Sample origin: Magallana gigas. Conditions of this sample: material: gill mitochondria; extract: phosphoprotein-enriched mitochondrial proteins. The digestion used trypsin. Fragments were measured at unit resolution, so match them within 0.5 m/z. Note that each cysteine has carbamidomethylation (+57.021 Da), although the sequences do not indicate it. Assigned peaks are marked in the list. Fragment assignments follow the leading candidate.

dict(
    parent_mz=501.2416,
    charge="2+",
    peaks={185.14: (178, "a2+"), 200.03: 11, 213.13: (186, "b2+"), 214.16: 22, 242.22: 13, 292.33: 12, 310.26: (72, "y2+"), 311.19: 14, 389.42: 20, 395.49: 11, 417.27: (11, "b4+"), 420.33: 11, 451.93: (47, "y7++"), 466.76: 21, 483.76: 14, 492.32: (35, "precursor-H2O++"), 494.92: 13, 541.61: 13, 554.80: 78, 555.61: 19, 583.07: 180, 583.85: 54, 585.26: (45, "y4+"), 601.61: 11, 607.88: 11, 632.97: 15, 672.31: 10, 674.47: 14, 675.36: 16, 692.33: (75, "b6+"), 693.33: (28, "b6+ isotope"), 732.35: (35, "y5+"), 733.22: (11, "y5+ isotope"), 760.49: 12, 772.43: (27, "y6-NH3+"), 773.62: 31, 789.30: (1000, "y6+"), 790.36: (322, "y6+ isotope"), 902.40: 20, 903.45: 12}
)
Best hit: VIGFCDYK
Estimated probability: 0.99
Elemental formula: C46H68N10O13S
Calculated monoisotopic mass: 1000.4688 Da
Precursor mass error: -0.2 ppm
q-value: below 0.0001
Precursor neutral mass: 1000.469 Da
Order not shown by the fragments: C5-D6, Y7-K8